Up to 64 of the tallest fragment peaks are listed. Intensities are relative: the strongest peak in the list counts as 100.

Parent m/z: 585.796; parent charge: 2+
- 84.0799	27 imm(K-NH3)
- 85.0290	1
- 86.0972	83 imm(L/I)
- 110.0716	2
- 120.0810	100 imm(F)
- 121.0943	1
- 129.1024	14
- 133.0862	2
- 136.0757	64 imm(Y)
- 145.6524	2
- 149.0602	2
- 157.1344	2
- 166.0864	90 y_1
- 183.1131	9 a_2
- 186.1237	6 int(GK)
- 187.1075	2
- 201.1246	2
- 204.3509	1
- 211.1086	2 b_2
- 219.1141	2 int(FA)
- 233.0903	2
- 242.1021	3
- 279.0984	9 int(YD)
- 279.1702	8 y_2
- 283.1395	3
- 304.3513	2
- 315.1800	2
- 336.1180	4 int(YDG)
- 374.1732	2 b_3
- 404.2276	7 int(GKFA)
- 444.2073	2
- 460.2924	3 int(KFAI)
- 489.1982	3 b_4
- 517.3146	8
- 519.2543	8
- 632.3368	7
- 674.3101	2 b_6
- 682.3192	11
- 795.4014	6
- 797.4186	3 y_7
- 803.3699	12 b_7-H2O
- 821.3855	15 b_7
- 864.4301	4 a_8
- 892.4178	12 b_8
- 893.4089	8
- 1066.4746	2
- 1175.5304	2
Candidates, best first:
1) (-17.03)-QVYDGKFAIF: 0.99
Modifications: cyclisation to pyroglutamate on the N-terminus | Calculated mass: 1169.5757 Da | Explained intensity: 83% | Bonds covered: 7 of 9 | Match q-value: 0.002 | Protein: Receptor tyrosine-protein kinase erbB-3 (ERBB3, P21860) | Location: 109-118 | Measured neutral mass: 1169.577 Da | Order taken from the database: Q1-V2, G5-K6

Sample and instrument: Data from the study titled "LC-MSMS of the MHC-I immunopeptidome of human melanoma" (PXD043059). Origin (species): Homo sapiens. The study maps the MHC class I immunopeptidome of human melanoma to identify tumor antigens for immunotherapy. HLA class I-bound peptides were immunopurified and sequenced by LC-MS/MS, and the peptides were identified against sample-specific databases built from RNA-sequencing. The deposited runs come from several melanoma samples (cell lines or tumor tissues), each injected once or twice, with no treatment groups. Undigested sample; no protease applied. Instrument of acquisition: orbitrap.